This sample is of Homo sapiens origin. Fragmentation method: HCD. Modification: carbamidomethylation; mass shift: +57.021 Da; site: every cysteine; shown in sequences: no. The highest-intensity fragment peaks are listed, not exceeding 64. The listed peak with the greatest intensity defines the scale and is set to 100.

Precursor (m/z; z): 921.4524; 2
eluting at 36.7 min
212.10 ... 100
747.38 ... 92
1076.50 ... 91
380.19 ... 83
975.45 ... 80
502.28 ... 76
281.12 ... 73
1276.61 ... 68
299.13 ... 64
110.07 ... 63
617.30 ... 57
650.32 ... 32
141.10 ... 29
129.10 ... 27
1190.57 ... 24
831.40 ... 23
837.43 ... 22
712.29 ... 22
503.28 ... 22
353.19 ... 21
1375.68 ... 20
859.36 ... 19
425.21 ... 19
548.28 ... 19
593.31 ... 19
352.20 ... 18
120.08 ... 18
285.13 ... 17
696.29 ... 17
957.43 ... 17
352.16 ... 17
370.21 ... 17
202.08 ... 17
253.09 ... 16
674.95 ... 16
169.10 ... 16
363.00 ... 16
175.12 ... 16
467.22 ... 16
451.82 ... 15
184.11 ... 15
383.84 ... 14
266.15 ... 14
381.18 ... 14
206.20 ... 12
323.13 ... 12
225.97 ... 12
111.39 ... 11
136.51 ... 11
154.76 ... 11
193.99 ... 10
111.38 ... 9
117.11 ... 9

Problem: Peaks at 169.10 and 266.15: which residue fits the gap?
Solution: A gap of 97.05 fits proline (P), residue mass 97.05.

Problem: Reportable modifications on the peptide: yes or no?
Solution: No reportable modification.

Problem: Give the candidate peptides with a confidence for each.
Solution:
  PAPNSVSITGSVDDHFAK | 0.99

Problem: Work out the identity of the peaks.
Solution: imm(H) (110.07), imm(F) (120.08), y1-H2O+ (129.10), a2+ (141.10), b2+ (169.10), int(PN-CO) (184.11), int(NS) (202.08), int(PN) (212.10), int(DH) (253.09), b3+ (266.15), int(PNS-H2O) (281.12), int(HF) (285.13), int(PNS) (299.13), b4+ (380.19), b5+ (467.22), y4+ (502.28), b6-H2O+ (548.28), y5+ (617.30), y7+ (831.40), y9-H2O+ (957.43), y9+ (975.45), y10+ (1076.50), y12+ (1276.61), y13+ (1375.68)

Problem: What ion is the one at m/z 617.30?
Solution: Ion: y5+. m/z: 617.30. Corresponds to the last 5 residues (DHFAK), charge 1+.